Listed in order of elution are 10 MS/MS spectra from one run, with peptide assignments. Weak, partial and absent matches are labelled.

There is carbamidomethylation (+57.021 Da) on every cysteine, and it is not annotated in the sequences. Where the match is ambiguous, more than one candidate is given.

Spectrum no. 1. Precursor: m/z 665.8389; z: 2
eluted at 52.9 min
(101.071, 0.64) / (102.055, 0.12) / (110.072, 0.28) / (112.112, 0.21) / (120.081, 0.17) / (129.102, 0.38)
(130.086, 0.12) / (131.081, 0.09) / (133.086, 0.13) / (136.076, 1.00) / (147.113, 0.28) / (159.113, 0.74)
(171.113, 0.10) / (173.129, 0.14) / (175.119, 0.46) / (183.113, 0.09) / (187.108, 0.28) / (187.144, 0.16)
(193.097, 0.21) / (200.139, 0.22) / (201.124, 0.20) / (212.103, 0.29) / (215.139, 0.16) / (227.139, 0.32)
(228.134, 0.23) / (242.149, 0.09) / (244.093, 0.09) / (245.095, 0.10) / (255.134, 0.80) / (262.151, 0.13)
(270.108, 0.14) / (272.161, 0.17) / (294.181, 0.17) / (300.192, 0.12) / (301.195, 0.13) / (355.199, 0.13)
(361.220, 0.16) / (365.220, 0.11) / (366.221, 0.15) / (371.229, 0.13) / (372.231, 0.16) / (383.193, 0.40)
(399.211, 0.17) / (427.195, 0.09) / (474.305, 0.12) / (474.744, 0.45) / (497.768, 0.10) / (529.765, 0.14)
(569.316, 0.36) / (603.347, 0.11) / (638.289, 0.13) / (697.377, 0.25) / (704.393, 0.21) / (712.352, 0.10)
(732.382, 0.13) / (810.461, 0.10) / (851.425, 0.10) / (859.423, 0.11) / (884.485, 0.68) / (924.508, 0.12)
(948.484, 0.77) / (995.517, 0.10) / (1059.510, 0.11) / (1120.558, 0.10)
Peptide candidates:
1) [Delta:H(2)C(2)]-LDQPM[Oxidation]TEIVSR [85%]
2) other [15%]
Cleavages seen: 9 of 10
Identified fragments:
101.071  imm(Q)
102.055  imm(E)
112.112  a1+
175.119  y1+
227.139  a2+
255.134  b2+
262.151  y2+
300.192  internal IVS
355.199  a3+
361.220  y3+
383.193  b3+
474.305  y4+
474.744  y8++
529.765  y9-H2O++
603.347  y5+
704.393  y6+
851.425  y7+
884.485  y8-CH4SO+
948.484  y8+
1059.510  y9-NH3+

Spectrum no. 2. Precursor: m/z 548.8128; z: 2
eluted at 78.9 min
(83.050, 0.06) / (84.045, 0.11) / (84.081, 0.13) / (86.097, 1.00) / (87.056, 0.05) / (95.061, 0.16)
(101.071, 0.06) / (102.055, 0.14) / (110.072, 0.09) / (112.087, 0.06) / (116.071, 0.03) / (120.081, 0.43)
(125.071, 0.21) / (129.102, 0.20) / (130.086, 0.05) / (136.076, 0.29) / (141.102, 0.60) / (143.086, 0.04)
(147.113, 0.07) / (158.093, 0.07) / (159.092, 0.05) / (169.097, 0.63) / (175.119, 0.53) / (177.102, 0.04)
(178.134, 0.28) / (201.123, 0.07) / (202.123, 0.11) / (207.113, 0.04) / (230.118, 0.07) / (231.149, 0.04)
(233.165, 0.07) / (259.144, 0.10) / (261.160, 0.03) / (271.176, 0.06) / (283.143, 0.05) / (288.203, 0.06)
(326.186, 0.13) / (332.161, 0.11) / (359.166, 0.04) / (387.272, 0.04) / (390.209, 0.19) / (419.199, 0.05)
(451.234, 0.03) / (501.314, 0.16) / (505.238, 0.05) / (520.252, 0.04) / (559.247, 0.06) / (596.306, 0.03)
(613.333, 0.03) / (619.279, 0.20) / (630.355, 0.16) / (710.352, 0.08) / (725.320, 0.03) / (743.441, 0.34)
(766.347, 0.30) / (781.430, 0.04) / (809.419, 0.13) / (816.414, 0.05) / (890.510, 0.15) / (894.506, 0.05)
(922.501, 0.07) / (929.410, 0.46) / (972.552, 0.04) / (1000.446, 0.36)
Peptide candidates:
1) [Delta:H(2)C(2)]-QQAQVEVIR [90%]
Cleavages seen: 5 of 8
Identified fragments:
84.045  imm(E-H2O)
86.097  imm(L/I)
101.071  imm(Q)
102.055  imm(E)
112.087  imm(R-NH3)
158.093  y1-NH3+
175.119  y1+
271.176  y2-NH3+
283.143  b2+
288.203  y2+
326.186  a3+
387.272  y3+
710.352  b6+
743.441  y6+
809.419  b7+
894.506  a8+
922.501  b8+

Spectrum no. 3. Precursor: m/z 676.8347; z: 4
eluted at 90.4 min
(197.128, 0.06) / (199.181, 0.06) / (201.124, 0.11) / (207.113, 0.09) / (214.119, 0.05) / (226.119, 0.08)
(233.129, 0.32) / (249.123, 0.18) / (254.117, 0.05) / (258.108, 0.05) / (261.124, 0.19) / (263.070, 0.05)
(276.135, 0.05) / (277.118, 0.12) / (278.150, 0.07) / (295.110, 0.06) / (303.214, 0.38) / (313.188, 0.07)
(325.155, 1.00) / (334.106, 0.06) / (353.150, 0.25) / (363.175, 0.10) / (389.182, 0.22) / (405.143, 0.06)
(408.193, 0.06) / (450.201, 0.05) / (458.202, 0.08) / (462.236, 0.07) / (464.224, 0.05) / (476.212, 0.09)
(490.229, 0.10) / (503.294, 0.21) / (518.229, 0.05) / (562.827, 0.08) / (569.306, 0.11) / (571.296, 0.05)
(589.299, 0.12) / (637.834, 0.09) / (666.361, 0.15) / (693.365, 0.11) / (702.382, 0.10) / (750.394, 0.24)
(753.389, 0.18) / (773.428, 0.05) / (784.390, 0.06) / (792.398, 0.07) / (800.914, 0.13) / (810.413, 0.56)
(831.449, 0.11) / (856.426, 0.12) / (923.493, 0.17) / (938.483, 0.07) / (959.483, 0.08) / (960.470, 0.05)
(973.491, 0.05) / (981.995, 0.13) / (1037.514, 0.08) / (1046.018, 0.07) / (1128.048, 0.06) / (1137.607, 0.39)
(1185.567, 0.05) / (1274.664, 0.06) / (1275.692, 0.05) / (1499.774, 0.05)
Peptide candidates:
1) EADGSDELKPEQQHPLPSYLEYR via the M+3 peak [55%]
2) other [45%]
Identified fragments:
450.201  y3-NH3+
569.306  y9++
637.834  y10++
1137.607  y9+
1274.664  y10+

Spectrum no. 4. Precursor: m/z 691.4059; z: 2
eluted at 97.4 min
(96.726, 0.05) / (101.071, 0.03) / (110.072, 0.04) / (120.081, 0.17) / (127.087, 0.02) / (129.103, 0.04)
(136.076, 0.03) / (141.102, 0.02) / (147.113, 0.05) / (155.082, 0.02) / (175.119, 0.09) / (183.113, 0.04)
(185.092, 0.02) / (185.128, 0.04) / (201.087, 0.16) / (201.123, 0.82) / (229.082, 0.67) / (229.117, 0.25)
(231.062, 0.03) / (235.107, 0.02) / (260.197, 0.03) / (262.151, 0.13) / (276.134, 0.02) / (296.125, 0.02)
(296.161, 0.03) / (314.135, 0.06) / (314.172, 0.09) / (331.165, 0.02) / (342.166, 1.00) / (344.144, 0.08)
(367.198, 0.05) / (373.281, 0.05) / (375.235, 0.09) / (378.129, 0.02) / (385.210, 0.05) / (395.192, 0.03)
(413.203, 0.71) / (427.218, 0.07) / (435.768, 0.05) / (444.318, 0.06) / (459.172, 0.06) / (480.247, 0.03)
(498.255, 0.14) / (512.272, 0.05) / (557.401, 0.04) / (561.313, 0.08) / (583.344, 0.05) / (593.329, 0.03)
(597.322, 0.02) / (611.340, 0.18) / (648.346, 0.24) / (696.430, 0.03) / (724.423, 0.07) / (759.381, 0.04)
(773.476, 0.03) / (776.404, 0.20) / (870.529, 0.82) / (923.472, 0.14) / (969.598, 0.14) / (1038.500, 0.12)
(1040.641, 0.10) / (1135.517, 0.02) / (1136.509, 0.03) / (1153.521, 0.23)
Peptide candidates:
1) [Delta:H(2)C(2)]-SDLAVPSELALLK [85%]
2) other [15%]
Cleavages seen: 10 of 12
Identified fragments:
129.103  y1-H2O+
147.113  y1+
185.092  internal PS
185.128  internal LA
201.087  a2+
201.123  internal DL-CO
229.082  b2+
229.117  internal DL
260.197  y2+
296.125  internal PSE-H2O
314.135  internal PSE
314.172  a3+
342.166  b3+
373.281  y3+
385.210  a4+
395.192  b4-H2O+
413.203  b4+
427.218  internal PSEL
435.768  y8++
444.318  y4+
498.255  internal PSELA
512.272  b5+
557.401  y5+
611.340  internal PSELAL
773.476  y7+
870.529  y8+
969.598  y9+
1040.641  y10+

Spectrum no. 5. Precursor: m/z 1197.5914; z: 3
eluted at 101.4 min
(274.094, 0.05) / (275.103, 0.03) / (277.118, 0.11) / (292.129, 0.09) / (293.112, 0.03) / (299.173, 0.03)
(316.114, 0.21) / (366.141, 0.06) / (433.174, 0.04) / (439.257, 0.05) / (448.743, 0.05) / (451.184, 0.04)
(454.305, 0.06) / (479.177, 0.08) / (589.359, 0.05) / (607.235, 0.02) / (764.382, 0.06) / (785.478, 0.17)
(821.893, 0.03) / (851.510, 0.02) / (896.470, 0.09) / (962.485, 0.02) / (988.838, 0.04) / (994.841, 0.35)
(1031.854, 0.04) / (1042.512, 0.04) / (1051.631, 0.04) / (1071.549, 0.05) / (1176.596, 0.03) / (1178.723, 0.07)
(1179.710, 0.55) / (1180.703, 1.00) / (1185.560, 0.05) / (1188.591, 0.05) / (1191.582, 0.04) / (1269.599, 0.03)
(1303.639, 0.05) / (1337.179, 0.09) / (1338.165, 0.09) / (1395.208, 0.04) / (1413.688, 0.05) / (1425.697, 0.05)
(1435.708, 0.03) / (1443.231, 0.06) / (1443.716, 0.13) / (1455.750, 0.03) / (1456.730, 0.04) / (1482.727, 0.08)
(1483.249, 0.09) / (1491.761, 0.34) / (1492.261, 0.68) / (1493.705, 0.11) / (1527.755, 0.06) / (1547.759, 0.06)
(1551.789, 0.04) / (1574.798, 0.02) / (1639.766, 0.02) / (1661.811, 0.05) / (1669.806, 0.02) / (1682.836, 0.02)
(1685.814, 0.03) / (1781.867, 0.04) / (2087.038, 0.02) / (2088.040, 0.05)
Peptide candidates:
1) ADEYQPPDGGSLVEVYLLDTSIQSDHREIEGR via the M+2 peak [90%]
Molecular formula: C154H238N42O57
Cleavages seen: 9 of 31
Identified fragments:
316.114  b3+
448.743  y7++
451.184  a4+
479.177  b4+
607.235  b5+
764.382  y13++
821.893  y14++
896.470  y7+
1337.179  y24++
1443.231  y26++
1482.727  y27-H2O++
1483.249  y27-NH3++
1491.761  y27++
1492.261  y27++ isotope
1493.705  b27++
1527.755  y13+

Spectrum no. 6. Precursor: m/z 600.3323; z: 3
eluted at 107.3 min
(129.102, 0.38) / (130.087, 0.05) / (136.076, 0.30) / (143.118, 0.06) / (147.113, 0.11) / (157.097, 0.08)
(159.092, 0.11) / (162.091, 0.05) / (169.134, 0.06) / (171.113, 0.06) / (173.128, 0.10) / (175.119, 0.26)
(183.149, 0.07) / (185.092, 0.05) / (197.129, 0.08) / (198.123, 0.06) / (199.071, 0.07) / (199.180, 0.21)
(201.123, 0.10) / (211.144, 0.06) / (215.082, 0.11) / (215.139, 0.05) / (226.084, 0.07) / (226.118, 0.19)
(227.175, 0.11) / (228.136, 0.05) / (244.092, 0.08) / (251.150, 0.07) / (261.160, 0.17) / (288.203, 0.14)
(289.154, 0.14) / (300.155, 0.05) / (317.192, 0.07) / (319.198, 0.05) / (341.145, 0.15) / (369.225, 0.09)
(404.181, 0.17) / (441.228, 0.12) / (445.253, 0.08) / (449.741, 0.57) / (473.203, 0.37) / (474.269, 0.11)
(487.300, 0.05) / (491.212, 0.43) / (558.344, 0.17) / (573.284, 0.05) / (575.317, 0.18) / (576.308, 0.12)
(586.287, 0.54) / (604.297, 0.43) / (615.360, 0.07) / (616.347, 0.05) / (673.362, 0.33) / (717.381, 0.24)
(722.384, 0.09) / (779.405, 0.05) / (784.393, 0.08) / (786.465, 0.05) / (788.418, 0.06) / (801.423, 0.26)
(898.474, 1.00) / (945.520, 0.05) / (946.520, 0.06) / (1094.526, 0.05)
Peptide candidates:
1) [Delta:H(2)C(2)]-VYDSLLALPQDLQAAR [90%]
Cleavages seen: 12 of 15
Identified fragments:
136.076  imm(Y)
173.128  internal SL-CO
175.119  y1+
183.149  internal LP-CO
198.123  internal PQ-CO
199.180  internal LL-CO
201.123  internal SL
211.144  internal LP
226.118  internal PQ
227.175  internal LL
244.092  internal QD
261.160  a2+
289.154  b2+
317.192  y3+
341.145  internal PQD
404.181  b3+
441.228  y8-NH3++
445.253  y4+
449.741  y8++
473.203  b4-H2O+
491.212  b4+
586.287  b5-H2O+
604.297  b5+
673.362  y6+
717.381  b6+
784.393  y7-NH3+
788.418  b7+
801.423  y7+
898.474  y8+

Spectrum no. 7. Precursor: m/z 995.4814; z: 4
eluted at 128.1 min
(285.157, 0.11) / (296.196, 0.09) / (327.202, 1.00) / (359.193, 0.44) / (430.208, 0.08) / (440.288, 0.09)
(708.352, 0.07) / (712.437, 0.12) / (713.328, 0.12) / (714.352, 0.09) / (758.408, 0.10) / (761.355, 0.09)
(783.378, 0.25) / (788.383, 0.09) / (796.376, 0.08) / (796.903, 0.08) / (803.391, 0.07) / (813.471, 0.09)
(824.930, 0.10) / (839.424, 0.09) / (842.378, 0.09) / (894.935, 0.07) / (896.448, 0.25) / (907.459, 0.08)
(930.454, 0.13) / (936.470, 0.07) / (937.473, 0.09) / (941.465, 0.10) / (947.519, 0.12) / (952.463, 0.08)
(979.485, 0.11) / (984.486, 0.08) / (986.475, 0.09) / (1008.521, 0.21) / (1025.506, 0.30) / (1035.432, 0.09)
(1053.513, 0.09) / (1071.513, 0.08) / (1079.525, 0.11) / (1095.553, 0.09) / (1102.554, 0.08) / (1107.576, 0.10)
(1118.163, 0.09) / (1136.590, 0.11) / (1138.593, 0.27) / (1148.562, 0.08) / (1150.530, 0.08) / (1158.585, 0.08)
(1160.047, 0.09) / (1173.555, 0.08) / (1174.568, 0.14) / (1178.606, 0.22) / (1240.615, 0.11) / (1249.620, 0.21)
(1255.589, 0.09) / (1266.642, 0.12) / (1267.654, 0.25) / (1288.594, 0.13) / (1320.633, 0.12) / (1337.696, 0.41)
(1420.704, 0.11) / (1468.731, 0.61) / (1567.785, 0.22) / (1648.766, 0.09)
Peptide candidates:
1) LVNLGCAMGHPSFVM[Oxidation]SNSFTNQVMAQIELWTHPDK via the M+3 peak [60%]
2) LVNLGCAM[Oxidation]GHPSFVMSNSFTNQVMAQIELWTHPDK via the M+3 peak [25%]
3) other [15%]
Identified fragments, taking the likeliest candidate:
285.157  internal NLG
327.202  b3+
359.193  y3+
440.288  b4+
783.378  y6+
839.424  y14-H2O++
842.378  b8-NH3+
896.448  y7+
1025.506  y8+
1053.513  b10+
1138.593  y9+
1150.530  b11+
1173.555  y20++
1249.620  y10-NH3+
1266.642  y10+
1267.654  y10+ isotope
1320.633  y11-NH3+
1337.696  y11+
1468.731  y12+
1567.785  y13+

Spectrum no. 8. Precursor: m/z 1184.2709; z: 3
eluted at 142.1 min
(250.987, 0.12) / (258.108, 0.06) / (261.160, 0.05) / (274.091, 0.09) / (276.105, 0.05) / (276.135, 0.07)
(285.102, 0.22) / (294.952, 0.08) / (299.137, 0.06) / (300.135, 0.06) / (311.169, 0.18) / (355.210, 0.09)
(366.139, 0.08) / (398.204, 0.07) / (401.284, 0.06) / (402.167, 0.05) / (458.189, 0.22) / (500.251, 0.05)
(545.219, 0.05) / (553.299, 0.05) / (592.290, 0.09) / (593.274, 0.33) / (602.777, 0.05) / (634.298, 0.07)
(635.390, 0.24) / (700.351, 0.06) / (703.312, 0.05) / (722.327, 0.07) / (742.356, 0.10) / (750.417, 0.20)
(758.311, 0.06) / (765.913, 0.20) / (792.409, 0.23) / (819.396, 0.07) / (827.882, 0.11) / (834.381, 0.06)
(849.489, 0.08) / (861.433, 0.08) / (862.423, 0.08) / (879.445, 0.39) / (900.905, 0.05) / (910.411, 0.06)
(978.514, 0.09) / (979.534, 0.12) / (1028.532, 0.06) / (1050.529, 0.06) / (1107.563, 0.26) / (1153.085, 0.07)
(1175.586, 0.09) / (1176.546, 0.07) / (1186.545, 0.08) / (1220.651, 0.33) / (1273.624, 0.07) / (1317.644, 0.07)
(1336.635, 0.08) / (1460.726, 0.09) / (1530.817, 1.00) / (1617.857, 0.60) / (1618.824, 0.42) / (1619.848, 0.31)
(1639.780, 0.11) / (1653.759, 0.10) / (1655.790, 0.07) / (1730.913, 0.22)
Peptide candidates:
1) HM[Oxidation]PPLSLSPGSTDFSTFLSPNVLEEVDSFLIR via the M+2 peak [99%]
Molecular formula: C160H246N38O51S
Cleavages seen: 16 of 31
Identified fragments:
261.160  internal FL
285.102  b2+
299.137  internal SPN
398.204  internal SPNV
401.284  y3+
458.189  internal PGSTD
553.299  internal PNVLE
592.290  b5+
635.390  y5+
742.356  b14++
750.417  y6+
765.913  y13++
792.409  b7+
849.489  y7+
861.433  b8-H2O+
879.445  b8+
900.905  b17-H2O++
978.514  y8+
1107.563  y9+
1220.651  y10+
1336.635  b13+
1530.817  y13+
1617.857  y14+
1653.759  b16-H2O+
1730.913  y15+

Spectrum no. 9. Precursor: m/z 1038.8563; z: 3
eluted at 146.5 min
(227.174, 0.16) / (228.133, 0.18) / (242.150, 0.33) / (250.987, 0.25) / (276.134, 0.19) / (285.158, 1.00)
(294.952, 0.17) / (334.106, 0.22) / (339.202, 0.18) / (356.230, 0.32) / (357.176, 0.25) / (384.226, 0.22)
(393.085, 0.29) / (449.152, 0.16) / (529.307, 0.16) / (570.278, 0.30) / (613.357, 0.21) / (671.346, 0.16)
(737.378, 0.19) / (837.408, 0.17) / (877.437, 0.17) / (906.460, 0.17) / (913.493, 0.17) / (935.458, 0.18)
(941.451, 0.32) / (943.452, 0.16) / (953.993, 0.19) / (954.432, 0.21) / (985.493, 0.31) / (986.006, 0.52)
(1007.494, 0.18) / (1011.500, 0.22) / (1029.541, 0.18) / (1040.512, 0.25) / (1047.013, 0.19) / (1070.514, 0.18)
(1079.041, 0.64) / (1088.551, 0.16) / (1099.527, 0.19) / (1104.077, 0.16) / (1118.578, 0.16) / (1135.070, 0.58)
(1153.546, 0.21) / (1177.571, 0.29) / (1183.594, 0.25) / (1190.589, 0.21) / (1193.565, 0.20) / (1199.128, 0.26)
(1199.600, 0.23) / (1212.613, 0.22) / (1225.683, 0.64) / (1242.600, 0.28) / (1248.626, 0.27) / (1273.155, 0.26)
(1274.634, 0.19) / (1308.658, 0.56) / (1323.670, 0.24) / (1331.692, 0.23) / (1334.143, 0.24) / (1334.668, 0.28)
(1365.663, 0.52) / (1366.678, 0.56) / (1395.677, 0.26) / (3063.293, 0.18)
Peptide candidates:
1) LGNVDAFQLADGLQYIFAHVGQLTGM[Oxidation]YR via the M+1 peak [40%]
2) LGNVDAFQLADGLQ[Deamidated]YIFAHVGQLTGM[Oxidation]YR [30%]
3) LGNVDAFQ[Deamidated]LADGLQYIFAHVGQLTGM[Oxidation]YR [15%]
4) other [15%]
Identified fragments, taking the likeliest candidate:
285.158  b3+
356.230  a4+
357.176  internal LADG
384.226  b4+
570.278  b6+
941.451  y8+
985.493  y17++
1029.541  b10+
1040.512  y9+
1135.070  y20++
1177.571  y10+
1183.594  b12-H2O+
1190.589  y21-NH3++
1199.128  y21++
1248.626  y11+
1365.663  y24++
1395.677  y12+

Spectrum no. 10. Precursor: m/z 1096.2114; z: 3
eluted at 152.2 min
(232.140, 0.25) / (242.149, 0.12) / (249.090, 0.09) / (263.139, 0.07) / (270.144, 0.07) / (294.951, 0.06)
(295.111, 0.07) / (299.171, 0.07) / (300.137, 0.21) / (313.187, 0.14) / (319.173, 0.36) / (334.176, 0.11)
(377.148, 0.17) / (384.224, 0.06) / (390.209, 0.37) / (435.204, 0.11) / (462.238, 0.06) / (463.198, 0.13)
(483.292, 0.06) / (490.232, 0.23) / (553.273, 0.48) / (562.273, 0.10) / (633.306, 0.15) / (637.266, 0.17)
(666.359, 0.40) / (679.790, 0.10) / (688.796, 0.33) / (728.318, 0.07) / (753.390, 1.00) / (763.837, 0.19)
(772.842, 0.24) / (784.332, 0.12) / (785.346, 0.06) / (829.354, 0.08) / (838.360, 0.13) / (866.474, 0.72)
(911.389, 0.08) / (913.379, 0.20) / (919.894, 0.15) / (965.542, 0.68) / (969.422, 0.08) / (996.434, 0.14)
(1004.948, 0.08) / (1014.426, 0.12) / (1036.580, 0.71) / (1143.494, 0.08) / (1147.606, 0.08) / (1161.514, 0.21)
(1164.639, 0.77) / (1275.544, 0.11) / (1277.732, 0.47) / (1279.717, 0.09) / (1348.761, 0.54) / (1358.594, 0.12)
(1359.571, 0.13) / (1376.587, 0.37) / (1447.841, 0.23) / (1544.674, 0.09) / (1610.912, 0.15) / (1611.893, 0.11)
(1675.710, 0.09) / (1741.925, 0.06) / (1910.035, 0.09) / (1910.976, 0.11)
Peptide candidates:
1) KDQEPKPSPEPAAVSRGGGGEPGAHGGAESGASGR via the M+2 peak [55%]
2) other [45%]
Identified fragments:
232.140  y2+
319.173  y3+
390.209  y4+
784.332  y19++

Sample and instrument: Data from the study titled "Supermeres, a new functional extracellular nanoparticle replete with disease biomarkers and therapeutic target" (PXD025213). Sampled organism(s): Homo sapiens. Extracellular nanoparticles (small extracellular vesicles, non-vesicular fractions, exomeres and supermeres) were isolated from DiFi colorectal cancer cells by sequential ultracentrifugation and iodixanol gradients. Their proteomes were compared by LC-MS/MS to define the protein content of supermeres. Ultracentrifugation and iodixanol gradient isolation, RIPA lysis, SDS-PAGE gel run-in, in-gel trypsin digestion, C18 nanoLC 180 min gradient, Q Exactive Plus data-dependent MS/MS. Proteins were cut into peptides with trypsin. Instrument: Q Exactive Plus; fragmentation: HCD.